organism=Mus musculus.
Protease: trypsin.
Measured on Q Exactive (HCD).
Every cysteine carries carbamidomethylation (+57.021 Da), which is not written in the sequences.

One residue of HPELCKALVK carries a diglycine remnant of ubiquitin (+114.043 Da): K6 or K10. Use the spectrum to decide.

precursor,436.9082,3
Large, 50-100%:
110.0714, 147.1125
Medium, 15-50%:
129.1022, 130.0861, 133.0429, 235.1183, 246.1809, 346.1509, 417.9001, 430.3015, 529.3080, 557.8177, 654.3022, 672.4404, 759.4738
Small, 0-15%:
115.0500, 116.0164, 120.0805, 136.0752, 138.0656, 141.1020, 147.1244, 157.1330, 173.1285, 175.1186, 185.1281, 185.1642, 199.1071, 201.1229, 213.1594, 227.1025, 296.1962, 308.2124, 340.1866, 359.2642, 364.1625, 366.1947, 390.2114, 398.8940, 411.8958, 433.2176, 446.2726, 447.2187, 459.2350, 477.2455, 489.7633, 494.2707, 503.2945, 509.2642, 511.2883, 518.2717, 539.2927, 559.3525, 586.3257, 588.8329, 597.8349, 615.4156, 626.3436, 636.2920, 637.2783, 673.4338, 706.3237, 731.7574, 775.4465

K6 carries the modification: HPELCK[+114.0429]ALVK. Placement on K6 fits y1 at 147.1125, y2 at 246.1809 and y4 at 430.3015; placement on K10 does not.

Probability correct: 99%
What each peak is: 147.1125 is y1, 246.1809 is y2, 359.2642 is y3, 430.3015 is y4, 672.4404 is y5, 586.3257 is y9(2+), 235.1183 is b2, 364.1625 is b3, 477.2455 is b4, 637.2783 is b5, 129.1022 is y1-H2O, 130.0861 is y1-NH3, 346.1509 is b3-H2O, 459.2350 is b4-H2O, 157.1330 is internal AL-CO, 185.1281 is internal AL, 185.1642 is internal LV-CO, 199.1071 is internal PE-CO, 213.1594 is internal LV, 227.1025 is internal PE, 340.1866 is internal PEL, 110.0714 is immonium H, 133.0429 is immonium C(cam)